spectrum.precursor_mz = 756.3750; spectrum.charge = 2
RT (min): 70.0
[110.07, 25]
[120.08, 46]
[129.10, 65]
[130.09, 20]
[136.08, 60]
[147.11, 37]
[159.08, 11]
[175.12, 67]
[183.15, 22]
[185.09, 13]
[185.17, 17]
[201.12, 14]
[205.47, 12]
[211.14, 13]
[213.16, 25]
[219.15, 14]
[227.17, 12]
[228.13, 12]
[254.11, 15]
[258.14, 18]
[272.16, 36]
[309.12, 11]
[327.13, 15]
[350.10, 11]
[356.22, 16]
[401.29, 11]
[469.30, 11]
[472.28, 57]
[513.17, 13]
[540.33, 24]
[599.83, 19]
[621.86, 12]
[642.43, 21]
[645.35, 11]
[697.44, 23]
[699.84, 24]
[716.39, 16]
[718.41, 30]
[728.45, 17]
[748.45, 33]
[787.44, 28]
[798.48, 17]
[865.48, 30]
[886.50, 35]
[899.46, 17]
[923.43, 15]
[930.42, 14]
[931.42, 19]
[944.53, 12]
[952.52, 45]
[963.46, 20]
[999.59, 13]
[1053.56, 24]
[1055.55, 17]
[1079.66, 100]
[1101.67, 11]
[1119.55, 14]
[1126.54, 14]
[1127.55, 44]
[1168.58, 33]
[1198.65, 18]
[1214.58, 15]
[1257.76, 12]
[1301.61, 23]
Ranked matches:
* YSDM(+15.99)IVAAIQAE(+57.02)K (uncertain, 50%)
Peak identities: 129.10 y1-H2O; 130.09 y1-NH3; 136.08 imm(Y); 147.11 y1; 513.17 b4; 645.35 y5; 716.39 y6; 787.44 y7; 886.50 y8; 999.59 y9

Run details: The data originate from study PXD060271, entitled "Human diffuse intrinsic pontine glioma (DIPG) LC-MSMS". Sample from Homo sapiens. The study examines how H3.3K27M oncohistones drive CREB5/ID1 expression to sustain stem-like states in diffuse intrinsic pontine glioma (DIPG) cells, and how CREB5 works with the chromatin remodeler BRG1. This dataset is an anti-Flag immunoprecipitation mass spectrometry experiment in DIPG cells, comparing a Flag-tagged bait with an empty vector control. Digestion of the proteins employed trypsin. Instrument: Q Exactive HF (fragmentation by HCD).